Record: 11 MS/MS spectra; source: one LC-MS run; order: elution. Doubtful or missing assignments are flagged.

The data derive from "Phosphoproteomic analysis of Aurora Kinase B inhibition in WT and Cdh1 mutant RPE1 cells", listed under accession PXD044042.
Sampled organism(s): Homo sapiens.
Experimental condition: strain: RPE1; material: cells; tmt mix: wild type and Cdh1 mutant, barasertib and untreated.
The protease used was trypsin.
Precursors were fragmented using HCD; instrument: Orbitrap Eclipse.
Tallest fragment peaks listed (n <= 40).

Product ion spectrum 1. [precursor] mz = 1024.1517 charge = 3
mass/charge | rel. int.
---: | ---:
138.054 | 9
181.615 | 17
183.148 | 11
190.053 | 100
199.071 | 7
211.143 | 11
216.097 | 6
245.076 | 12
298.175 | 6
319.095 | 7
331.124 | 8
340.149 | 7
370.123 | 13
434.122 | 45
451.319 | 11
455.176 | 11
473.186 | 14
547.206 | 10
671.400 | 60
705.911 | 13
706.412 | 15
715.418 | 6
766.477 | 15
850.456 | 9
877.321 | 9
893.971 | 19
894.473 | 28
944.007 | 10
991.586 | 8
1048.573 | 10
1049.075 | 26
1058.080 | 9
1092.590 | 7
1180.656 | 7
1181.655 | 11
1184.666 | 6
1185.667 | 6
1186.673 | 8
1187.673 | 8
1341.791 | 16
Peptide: (+42.01)-M(+15.99)EDLDQSPLVSSSDS(+79.97)PPRPQPAFK(+304.21)
Certainty: 0.95
PTMs: acetylation on the N-terminus, oxidation on M1, phosphorylation on S15 and a TMTpro tag on K24; Protein match: Reticulon-4 (RTN4, Q9NQC3); Residues whose order the peaks leave open: D5-S7, P8-S15, P16-R18, P19-Q20, P21-F23
Interpreted peaks:
- internal-PL-CO, 183.148
- b(1), 190.053
- internal-PL, 211.143
- internal-QS, 216.097
- internal-ED, 245.076
- internal-SPL, 298.175
- b(2), 319.095
- internal-DQS, 331.124
- b(3)-CH4SO, 370.123
- b(3), 434.122
- y(1), 451.319
- internal-EDLD, 473.186
- b(4), 547.206
- y(9)²⁺, 671.400
- y(10)-H3PO4²⁺, 705.911
- y(10)-H3PO4²⁺+i, 706.412
- y(4), 766.477
- y(13)-H3PO4²⁺, 850.456
- b(7), 877.321
- y(14)-H3PO4²⁺, 893.971
- y(14)-H3PO4²⁺+i, 894.473
- y(6), 991.586
- y(17)-H3PO4²⁺, 1048.573
- y(9), 1341.791

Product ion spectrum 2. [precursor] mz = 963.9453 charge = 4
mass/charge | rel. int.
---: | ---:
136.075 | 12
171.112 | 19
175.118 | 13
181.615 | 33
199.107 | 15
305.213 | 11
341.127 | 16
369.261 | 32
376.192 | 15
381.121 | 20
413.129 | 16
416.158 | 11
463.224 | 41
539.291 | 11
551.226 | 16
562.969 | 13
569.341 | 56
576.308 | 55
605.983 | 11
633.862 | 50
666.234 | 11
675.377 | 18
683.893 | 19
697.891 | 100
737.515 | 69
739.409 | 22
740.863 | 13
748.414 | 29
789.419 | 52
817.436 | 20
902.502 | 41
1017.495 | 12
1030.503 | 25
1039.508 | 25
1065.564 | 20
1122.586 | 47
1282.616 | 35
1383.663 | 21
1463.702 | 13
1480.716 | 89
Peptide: (+304.21)-K(+304.21)PSTDEQTS(+79.97)S(+79.97)AEEDVPTC(+57.02)GYLNVLSNSR
Certainty: 0.65
Next best: (+304.21)-K(+304.21)PSTDEQT(+79.97)SS(+79.97)AEEDVPTC(+57.02)GYLNVLSNSR (0.20); (+304.21)-K(+304.21)PSTDEQT(+79.97)S(+79.97)SAEEDVPTC(+57.02)GYLNVLSNSR (0.15)
Too few site-determining ions to place the modification firmly.
Protein match: Actin filament-associated protein 1 (AFAP1, Q8N556)
Interpreted peaks, taking the likeliest candidate:
- imm Y, 136.075
- internal-PT-CO, 171.112
- y(1), 175.118
- internal-PT, 199.107
- intact tag, 305.213
- b(1)²⁺, 369.261
- y(3), 376.192
- internal-C(+57.02)GY, 381.121
- internal-PTC(+57.02)G, 416.158
- y(4), 463.224
- b(5)²⁺, 569.341
- y(5), 576.308
- b(6)²⁺, 633.862
- y(6), 675.377
- b(7)²⁺, 697.891
- b(1), 737.515
- b(8)-H2O²⁺, 739.409
- y(13)²⁺, 740.863
- b(8)²⁺, 748.414
- y(7), 789.419
- y(8), 902.502
- y(9), 1065.564
- y(10), 1122.586
- y(11), 1282.616
- y(12), 1383.663
- y(13)-NH3, 1463.702
- y(13), 1480.716

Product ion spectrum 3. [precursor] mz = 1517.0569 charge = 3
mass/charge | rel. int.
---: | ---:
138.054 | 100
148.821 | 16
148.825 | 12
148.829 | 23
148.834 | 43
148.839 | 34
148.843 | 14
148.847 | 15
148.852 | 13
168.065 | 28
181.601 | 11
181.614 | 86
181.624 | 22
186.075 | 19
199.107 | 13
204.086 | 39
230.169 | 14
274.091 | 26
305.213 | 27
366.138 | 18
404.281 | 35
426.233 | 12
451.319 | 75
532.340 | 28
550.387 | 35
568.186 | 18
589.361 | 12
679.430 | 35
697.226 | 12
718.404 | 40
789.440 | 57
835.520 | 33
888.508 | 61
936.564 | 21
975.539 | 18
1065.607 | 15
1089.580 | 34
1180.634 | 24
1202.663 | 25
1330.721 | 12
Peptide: (+304.21)-VQGEAVSNIQENTQT(+79.97)PTVQEESEEEEVDETGVEVK(+304.21)
Certainty: 0.50
Next best: (+304.21)-VQGEAVSNIQENTQTPTVQEES(+79.97)EEEEVDETGVEVK(+304.21) (0.20); (+304.21)-VQGEAVSNIQENT(+79.97)QTPTVQEESEEEEVDETGVEVK(+304.21) (0.10); (+304.21)-VQGEAVSNIQENTQTPT(+79.97)VQEESEEEEVDETGVEVK(+304.21) (0.10)
Too few site-determining ions to place the modification firmly.
Protein match: Nascent polypeptide-associated complex subunit alpha (NACA, Q13765)
Interpreted peaks, taking the likeliest candidate:
- internal-PT, 199.107
- intact tag, 305.213
- b(1), 404.281
- internal-PTVQ, 426.233
- y(1), 451.319
- b(2), 532.340
- y(2), 550.387
- b(3), 589.361
- y(3), 679.430
- b(4), 718.404
- b(5), 789.440
- y(5), 835.520
- b(6), 888.508
- y(6), 936.564
- b(7), 975.539
- y(7), 1065.607
- b(8), 1089.580
- y(8), 1180.634
- b(9), 1202.663
- b(10), 1330.721

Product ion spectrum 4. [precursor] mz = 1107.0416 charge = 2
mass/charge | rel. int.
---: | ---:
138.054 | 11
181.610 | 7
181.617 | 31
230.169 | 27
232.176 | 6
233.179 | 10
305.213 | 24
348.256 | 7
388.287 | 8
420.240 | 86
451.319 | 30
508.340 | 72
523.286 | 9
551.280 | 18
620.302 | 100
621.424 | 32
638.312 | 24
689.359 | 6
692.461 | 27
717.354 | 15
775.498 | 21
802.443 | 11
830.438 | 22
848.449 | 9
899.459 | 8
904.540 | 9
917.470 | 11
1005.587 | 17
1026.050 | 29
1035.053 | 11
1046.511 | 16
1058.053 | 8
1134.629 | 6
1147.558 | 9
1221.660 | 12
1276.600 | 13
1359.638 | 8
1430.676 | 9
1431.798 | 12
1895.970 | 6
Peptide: (+304.21)-DMSPLS(+79.97)ETEM(+15.99)ALGK(+304.21)
Certainty: 0.80
Next best: (+304.21)-DMSPLSET(+79.97)EM(+15.99)ALGK(+304.21) (0.15); (+304.21)-DMS(+79.97)PLSETEM(+15.99)ALGK(+304.21) (0.05)
Too few site-determining ions to place the modification firmly.
Protein match: Microtubule-associated protein 4 (MAP4, P27816)
Interpreted peaks, taking the likeliest candidate:
- intact tag, 305.213
- b(1), 420.240
- y(1), 451.319
- y(2), 508.340
- a(2), 523.286
- b(2), 551.280
- b(3)-H2O, 620.302
- y(3), 621.424
- b(3), 638.312
- y(4), 692.461
- b(4)-H2O, 717.354
- y(5)-CH4SO, 775.498
- b(5)-H2O, 830.438
- b(5), 848.449
- y(6)-CH4SO, 904.540
- b(6)-H3PO4, 917.470
- y(7)-CH4SO, 1005.587
- b(7)-H3PO4, 1046.511
- precursor-H3PO4²⁺, 1058.053
- y(8)-CH4SO, 1134.629
- b(8)-H3PO4, 1147.558
- b(9)-H3PO4, 1276.600

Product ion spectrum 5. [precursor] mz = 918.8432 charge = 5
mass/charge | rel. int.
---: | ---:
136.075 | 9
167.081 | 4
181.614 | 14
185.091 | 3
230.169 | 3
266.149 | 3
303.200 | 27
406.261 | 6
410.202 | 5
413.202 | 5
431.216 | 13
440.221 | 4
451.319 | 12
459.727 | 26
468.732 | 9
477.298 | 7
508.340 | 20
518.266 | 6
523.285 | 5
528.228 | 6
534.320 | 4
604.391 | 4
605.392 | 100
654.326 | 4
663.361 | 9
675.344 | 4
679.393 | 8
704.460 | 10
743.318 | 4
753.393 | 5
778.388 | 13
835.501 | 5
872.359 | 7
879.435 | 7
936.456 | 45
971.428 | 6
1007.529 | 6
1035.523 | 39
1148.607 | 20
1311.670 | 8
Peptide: (+304.21)-TAGEDTGVIYPSVEDSQEVC(+57.02)TTSFSTS(+79.97)PPSQLMVPGK(+304.21)
Certainty: 0.40
Next best: (+304.21)-TAGEDTGVIYPS(+79.97)VEDSQEVC(+57.02)TTSFSTSPPSQLMVPGK(+304.21) (0.10); (+304.21)-TAGEDTGVIYPSVEDS(+79.97)QEVC(+57.02)TTSFSTSPPSQLMVPGK(+304.21) (0.10); (+304.21)-TAGEDTGVIYPSVEDSQEVC(+57.02)TTSFS(+79.97)TSPPSQLMVPGK(+304.21) (0.10); something else (0.30)
Too few site-determining ions to place the modification firmly.
Interpreted peaks, taking the likeliest candidate:
- imm Y, 136.075
- internal-PS-H2O, 167.081
- internal-PS, 185.091
- y(3)²⁺, 303.200
- b(1), 406.261
- internal-PPSQ, 410.202
- internal-PSVE, 413.202
- y(1), 451.319
- b(2), 477.298
- y(2), 508.340
- internal-PPSQL, 523.285
- internal-PSVED, 528.228
- b(3), 534.320
- y(3), 605.392
- internal-PPSQLM, 654.326
- b(4), 663.361
- y(10)²⁺, 679.393
- y(4), 704.460
- b(5), 778.388
- y(5), 835.501
- b(6), 879.435
- b(7), 936.456
- a(8), 1007.529
- b(8), 1035.523
- b(9), 1148.607
- b(10), 1311.670

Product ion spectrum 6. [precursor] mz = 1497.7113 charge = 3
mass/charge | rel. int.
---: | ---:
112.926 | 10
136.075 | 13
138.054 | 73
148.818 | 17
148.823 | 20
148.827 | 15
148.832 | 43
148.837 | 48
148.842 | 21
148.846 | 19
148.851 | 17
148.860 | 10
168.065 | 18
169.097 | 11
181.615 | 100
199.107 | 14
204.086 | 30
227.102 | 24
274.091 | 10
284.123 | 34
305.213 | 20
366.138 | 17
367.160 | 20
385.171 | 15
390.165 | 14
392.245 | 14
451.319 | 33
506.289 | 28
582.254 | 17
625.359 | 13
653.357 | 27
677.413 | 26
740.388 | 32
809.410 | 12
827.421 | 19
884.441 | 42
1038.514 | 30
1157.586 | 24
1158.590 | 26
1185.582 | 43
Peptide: (+304.21)-SNFSSGPGFPEYGYPADTVWPAMEQVSSRPTS(+79.97)PEK(+304.21)
Certainty: 0.65
Next best: (+304.21)-SNFSSGPGFPEYGYPADTVWPAMEQVSS(+79.97)RPTSPEK(+304.21) (0.05); (+304.21)-SNFSSGPGFPEYGYPADTVWPAMEQVSSRPT(+79.97)SPEK(+304.21) (0.05); (+304.21)-SNFSSGPGFPEYGYPADTVWPAMEQVS(+79.97)SRPTSPEK(+304.21) (0.05); something else (0.20)
Too few site-determining ions to place the modification firmly.
Protein match: Protein transport protein Sec16A (SEC16A, O15027)
Interpreted peaks, taking the likeliest candidate:
- imm Y, 136.075
- internal-PAD, 284.123
- intact tag, 305.213
- internal-PADT, 385.171
- internal-PEY, 390.165
- b(1), 392.245
- y(1), 451.319
- b(2), 506.289
- a(3), 625.359
- b(3), 653.357
- y(3), 677.413
- b(4), 740.388
- b(5)-H2O, 809.410
- b(5), 827.421
- b(6), 884.441
- b(8), 1038.514
- a(9), 1157.586
- y(18)-H3PO4²⁺, 1158.590
- b(9), 1185.582

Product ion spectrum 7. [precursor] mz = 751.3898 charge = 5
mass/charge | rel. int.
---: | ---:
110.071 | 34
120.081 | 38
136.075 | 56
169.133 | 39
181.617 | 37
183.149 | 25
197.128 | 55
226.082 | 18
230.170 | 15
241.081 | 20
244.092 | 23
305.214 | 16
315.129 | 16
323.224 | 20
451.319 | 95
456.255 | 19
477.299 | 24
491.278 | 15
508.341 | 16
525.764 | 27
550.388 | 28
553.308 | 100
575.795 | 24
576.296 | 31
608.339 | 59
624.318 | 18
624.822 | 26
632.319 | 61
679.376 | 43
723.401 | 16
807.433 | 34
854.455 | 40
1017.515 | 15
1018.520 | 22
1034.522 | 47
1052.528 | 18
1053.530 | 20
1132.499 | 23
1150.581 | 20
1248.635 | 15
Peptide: (+304.21)-ATMAQNENVVVQPVVAENIPVIPLSDS(+79.97)PPPSR
Certainty: 0.50
Next best: (+304.21)-ATMAQNENVVVQPVVAENIPVIPLS(+79.97)DSPPPSR (0.10); something else (0.40)
Too few site-determining ions to place the modification firmly.
Interpreted peaks, taking the likeliest candidate:
- intact tag, 305.214
- internal-AEN, 315.129
- y(4), 456.255
- b(2), 477.299
- y(5), 553.308
- b(3), 608.339
- b(4), 679.376
- b(5), 807.433
- y(10)-H3PO4, 1034.522
- y(10), 1132.499

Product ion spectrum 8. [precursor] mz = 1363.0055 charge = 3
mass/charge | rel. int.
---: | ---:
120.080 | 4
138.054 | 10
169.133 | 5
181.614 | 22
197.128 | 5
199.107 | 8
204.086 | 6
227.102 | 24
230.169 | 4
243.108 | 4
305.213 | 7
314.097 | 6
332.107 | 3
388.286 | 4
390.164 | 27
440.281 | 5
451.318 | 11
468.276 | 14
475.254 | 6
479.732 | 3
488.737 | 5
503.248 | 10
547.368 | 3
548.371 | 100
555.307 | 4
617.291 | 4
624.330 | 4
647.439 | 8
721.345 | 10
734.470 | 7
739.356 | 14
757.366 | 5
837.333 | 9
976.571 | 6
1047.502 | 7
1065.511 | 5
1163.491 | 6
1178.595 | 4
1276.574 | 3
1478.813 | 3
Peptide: (+304.21)-YSS(+79.97)DPTGALTEDSIDDTFLPVPEYINQSVPK(+304.21)
Certainty: 0.70
Next best: (+304.21)-YSSDPT(+79.97)GALTEDSIDDTFLPVPEYINQSVPK(+304.21) (0.15); something else (0.15)
Too few site-determining ions to place the modification firmly.
Protein match: Epidermal growth factor receptor (EGFR, P00533)
Interpreted peaks, taking the likeliest candidate:
- imm F, 120.080
- internal-PV-CO, 169.133
- internal-PV, 197.128
- internal-PT, 199.107
- internal-PE, 227.102
- internal-NQ, 243.108
- intact tag, 305.213
- internal-EDS-H2O, 314.097
- internal-EDS, 332.107
- internal-PEY, 390.164
- a(1), 440.281
- y(1), 451.318
- b(1), 468.276
- internal-PEYI, 503.248
- y(2), 548.371
- b(2), 555.307
- internal-PEYIN, 617.291
- b(3)-H3PO4, 624.330
- y(3), 647.439
- y(4), 734.470
- b(4)-H3PO4, 739.356
- b(4), 837.333
- y(6), 976.571
- b(8)-H3PO4, 1065.511
- b(8), 1163.491
- b(9)-H3PO4, 1178.595
- b(9), 1276.574
- y(10), 1478.813

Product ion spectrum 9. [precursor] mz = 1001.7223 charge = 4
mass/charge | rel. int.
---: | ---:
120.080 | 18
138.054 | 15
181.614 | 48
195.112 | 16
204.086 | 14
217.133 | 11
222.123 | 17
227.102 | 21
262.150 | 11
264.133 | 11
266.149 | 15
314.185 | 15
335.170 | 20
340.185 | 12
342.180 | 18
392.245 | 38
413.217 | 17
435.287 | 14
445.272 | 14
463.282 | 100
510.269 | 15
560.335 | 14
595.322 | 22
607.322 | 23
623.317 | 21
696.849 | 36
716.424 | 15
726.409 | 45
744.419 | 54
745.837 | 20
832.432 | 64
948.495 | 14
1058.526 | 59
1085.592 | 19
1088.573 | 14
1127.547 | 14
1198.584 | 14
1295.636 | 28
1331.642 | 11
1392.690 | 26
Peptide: (+304.21)-SAPPSPPFPPPPAFPELAAC(+57.02)T(+79.97)PPAS(+79.97)PEPMSALASR
Certainty: 0.90
PTMs: a TMTpro tag on the N-terminus, carbamidomethylation on C20, phosphorylation on T21 and phosphorylation on S25; Protein match: Palladin (PALLD, Q8WX93); Residues whose order the peaks leave open: P4-S5, P6-F8, P9-T21, P22-S25, P26-E27, P28-A33, S34-R35
Interpreted peaks:
- imm F, 120.080
- internal-PP, 195.112
- internal-PE, 227.102
- y(2), 262.150
- internal-APP, 266.149
- internal-PEL, 340.185
- internal-PPF, 342.180
- b(1), 392.245
- internal-PPAF, 413.217
- a(2), 435.287
- b(2)-H2O, 445.272
- b(2), 463.282
- internal-PPPAF, 510.269
- b(3), 560.335
- internal-PPPPAF, 607.322
- internal-PPSPPF, 623.317
- y(14)-H3PO4²⁺, 696.849
- a(5), 716.424
- b(5)-H2O, 726.409
- b(5), 744.419
- y(14)²⁺, 745.837
- y(8), 832.432
- y(10), 1058.526
- b(8), 1085.592
- y(11)-H3PO4, 1127.547
- y(12)-H3PO4, 1198.584
- y(13)-H3PO4, 1295.636
- y(14)-H3PO4, 1392.690

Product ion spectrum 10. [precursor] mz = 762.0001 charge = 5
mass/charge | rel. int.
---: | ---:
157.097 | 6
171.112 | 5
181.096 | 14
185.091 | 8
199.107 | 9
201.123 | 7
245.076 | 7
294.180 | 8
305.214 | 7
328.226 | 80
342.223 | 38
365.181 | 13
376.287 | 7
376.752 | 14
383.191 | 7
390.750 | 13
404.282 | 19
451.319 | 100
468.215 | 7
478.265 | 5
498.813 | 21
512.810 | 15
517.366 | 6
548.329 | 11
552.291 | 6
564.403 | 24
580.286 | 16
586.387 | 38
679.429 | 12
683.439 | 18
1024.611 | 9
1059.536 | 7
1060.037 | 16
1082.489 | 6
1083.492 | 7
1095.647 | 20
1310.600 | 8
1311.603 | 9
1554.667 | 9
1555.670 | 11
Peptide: (+304.21)-VIS(+79.97)PPPFAPSPTLPPTFHPEEFLDEDLK(+304.21)
Certainty: 0.90
PTMs: a TMTpro tag on the N-terminus, phosphorylation on S3 and a TMTpro tag on K28; Protein match: Roquin-1 (RC3H1, Q5TC82); Residues whose order the peaks leave open: S3-L13, P14-E25
Interpreted peaks:
- internal-PS-CO, 157.097
- internal-PT-CO, 171.112
- internal-PT-H2O, 181.096
- internal-PS, 185.091
- internal-PT, 199.107
- internal-DE, 245.076
- intact tag, 305.214
- a(1), 376.287
- internal-PSPT, 383.191
- b(1), 404.282
- y(1), 451.319
- b(2), 517.366
- y(2), 564.403
- internal-PPTFH, 580.286
- b(3)-H3PO4, 586.387
- y(3), 679.429
- b(4)-H3PO4, 683.439
- b(7)-H3PO4, 1024.611
- y(15)²⁺, 1059.536
- y(15)²⁺+i, 1060.037
- b(8)-H3PO4, 1095.647

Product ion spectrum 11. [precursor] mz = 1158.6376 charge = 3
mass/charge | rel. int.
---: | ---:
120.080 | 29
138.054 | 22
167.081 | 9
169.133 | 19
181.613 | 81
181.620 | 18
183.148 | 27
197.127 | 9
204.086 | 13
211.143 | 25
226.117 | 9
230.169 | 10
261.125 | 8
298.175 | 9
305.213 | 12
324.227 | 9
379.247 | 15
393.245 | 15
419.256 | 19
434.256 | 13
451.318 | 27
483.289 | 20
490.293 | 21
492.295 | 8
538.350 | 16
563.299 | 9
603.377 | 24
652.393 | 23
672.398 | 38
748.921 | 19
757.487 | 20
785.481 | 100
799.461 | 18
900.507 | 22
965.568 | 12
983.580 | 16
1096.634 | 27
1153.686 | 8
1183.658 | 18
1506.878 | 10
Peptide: (+304.21)-NAIS(+79.97)LPTIGGSQALM(+15.99)LPLLSPVTFNSK(+304.21)
Certainty: 0.98
PTMs: a TMTpro tag on the N-terminus, phosphorylation on S4, oxidation on M15 and a TMTpro tag on K27; Protein match: Cdc42 effector protein 3 (CDC42EP3, Q9UKI2); Residues whose order the peaks leave open: S4-L16, P17-L19, P21-V22
Interpreted peaks:
- imm F, 120.080
- internal-PV-CO, 169.133
- internal-LP-CO, 183.148
- internal-PV, 197.127
- internal-LP, 211.143
- internal-LM(+15.99), 261.125
- internal-LSP, 298.175
- intact tag, 305.213
- internal-LPL, 324.227
- b(1), 419.256
- y(1), 451.318
- b(2), 490.293
- y(2), 538.350
- b(3), 603.377
- y(3), 652.393
- b(4)-H3PO4, 672.398
- b(5)-H3PO4, 785.481
- y(4), 799.461
- y(5), 900.507
- b(7)-H3PO4, 983.580
- y(7), 1096.634
- b(9)-H3PO4, 1153.686
- y(8), 1183.658
- y(11), 1506.878